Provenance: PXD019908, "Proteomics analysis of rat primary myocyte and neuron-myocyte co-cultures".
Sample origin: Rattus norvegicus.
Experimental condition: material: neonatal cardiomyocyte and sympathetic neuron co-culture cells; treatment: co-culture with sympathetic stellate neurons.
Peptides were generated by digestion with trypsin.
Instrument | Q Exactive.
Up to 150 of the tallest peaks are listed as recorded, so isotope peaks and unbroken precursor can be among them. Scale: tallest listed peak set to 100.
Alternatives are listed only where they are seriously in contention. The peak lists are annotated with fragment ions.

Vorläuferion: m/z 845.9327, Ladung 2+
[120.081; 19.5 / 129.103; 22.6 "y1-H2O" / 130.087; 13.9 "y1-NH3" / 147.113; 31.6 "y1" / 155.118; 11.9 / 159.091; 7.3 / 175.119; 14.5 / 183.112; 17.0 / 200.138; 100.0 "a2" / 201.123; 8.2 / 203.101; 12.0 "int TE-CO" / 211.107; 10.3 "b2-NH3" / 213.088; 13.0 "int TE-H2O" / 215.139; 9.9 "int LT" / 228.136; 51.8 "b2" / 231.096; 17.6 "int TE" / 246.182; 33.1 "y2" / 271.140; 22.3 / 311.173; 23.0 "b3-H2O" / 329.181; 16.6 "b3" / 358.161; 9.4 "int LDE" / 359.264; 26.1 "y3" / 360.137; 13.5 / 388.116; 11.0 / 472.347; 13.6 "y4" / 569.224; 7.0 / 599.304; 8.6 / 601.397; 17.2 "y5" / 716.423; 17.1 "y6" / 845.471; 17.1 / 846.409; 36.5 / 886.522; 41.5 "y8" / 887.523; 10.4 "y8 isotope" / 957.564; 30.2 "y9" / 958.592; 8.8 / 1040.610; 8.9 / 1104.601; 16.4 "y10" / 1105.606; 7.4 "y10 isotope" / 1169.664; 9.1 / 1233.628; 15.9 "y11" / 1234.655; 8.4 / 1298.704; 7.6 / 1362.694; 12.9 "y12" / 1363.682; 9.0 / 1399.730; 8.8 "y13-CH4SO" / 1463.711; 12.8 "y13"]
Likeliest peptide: NLTEEM(ox)AGLDEIIVK, probability 99%
Backbone bonds with an ion: 12 of 14 | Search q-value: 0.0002 | Observed mass: 1689.851 Da | Order not shown by the fragments: N1-L2, G8-L9